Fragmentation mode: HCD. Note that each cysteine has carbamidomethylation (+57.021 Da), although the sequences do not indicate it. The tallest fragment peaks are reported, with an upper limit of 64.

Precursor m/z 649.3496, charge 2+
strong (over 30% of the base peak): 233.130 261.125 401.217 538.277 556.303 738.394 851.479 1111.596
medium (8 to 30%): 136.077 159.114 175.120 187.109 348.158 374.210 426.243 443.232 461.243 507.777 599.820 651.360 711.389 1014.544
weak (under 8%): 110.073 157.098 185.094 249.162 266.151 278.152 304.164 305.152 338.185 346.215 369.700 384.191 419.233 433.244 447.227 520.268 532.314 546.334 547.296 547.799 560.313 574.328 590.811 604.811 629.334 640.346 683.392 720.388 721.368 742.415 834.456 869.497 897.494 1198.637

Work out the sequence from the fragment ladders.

Precursor record: m/z 649.3496 | charge 2+ | neutral mass 1296.685 Da.

Beginning at water plus a proton (19.018), read the y ions from the C-terminus:
y1 175.120: +156.102 = R
y2 304.164: +129.044 = E
y3 401.217: +97.053 = P
y4 538.277: +137.060 = H
y5 651.360: +113.083 = L/I
y6 738.394: +87.034 = S
y7 851.479: +113.085 = L/I
y8 1014.544: +163.065 = Y
y9 1111.596: +97.052 = P
y10 1198.637: +87.041 = S
Mass difference, last y ion to MH+: 99.05 = V

b ions in order from the N-terminus, measured from a proton (1.007):
b2 187.109: +186.102 = a gap, perhaps S + V
b4 447.227: +260.118 = a gap, perhaps L/I + M(+15.99), or P + Y
b5 560.313: +113.086 = L/I
b? 897.494: +337.181 = residues not identified by this step
Gap between the last b ion and the whole peptide (MH+, less water): 382.19 = residues not identified by this step

The match is VSPYISIHPER (calculated mass 1296.683 Da). Telling L from I takes more than these masses.

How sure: 0.99
Assignments:
y1	175.120
y2	304.164
y3	401.217
y4	538.277
y5	651.360
y6	738.394
y6^2	369.700
y7	851.479
y7^2	426.243
y8	1014.544
y8^2	507.777
y9	1111.596
y9^2	556.303
y10	1198.637
y10^2	599.820
b2	187.109
b4	447.227
b5	560.313
b8	897.494
y3-NH3	384.191
y4-H2O	520.268
y6-H2O	720.388
y6-NH3	721.368
y7-NH3	834.456
y9-H2O^2	547.296
y10-H2O^2	590.811
b3-H2O	266.151
b6-H2O	629.334
b7-H2O	742.415
a2	159.114
a4	419.233
a5	532.314
a8	869.497
precursor-H2O^2	640.346
SP-CO internal	157.098
SP internal	185.094
PY-CO internal	233.130
PY internal	261.125
SIH internal	338.185
SPY internal	348.158
PYI internal	374.210
SPYI internal	461.243
PYISI internal	574.328
PYISIH internal	711.389
imm. H	110.073
imm. Y	136.077